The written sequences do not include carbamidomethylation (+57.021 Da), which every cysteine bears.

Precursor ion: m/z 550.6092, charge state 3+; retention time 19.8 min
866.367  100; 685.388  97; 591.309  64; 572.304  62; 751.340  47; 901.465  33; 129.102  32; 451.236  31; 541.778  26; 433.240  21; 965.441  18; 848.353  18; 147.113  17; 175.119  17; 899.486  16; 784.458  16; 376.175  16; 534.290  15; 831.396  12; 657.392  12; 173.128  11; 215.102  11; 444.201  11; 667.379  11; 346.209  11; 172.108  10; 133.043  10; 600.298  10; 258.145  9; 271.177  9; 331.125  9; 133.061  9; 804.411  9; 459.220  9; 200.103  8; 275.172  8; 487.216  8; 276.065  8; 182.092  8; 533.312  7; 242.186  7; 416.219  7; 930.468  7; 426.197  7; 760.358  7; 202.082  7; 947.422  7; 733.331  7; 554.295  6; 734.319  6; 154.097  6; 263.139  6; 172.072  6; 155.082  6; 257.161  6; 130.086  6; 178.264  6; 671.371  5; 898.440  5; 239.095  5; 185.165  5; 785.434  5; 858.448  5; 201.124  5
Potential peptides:
1. LKSDGALVDCGTSAQK - 99%
Modified residues: only the fixed ones
Mass error: -2.0 ppm
Matched intensity: 71%
Organism: Mus musculus
Neutral mass: 1648.806 Da
Order taken from the database: L1-K2, S3-A6
Fragment assignments: 147.11 (y1), 275.17 (y2), 346.21 (y3), 433.24 (y4), 534.29 (y5), 591.31 (y6), 751.34 (y7), 376.18 (y7++), 866.37 (y8), 965.44 (y9), 242.19 (b2), 572.30 (b6), 685.39 (b7), 784.46 (b8), 899.49 (b9), 129.10 (y1-H2O), 130.09 (y1-NH3), 257.16 (y2-H2O), 258.15 (y2-NH3), 416.22 (y4-NH3), 733.33 (y7-H2O), 734.32 (y7-NH3), 848.35 (y8-H2O), 947.42 (y9-H2O), 760.36 (y15-NH3++), 554.30 (b6-H2O), 667.38 (b7-H2O), 657.39 (a7), 172.11 (internal AQ-CO), 200.10 (internal AQ), 215.10 (internal VD), 276.07 (internal DC), 331.13 (internal SDGA), 133.04 (imm(C(cam)))

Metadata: The sample under study is from Mus musculus. Sample details: material: kidney; time: adult; extract: 80S ribosome (monosome) proteins. The peptides come from proteins digested with trypsin. The spectra come from Orbitrap Fusion Lumos, and fragmentation was by HCD.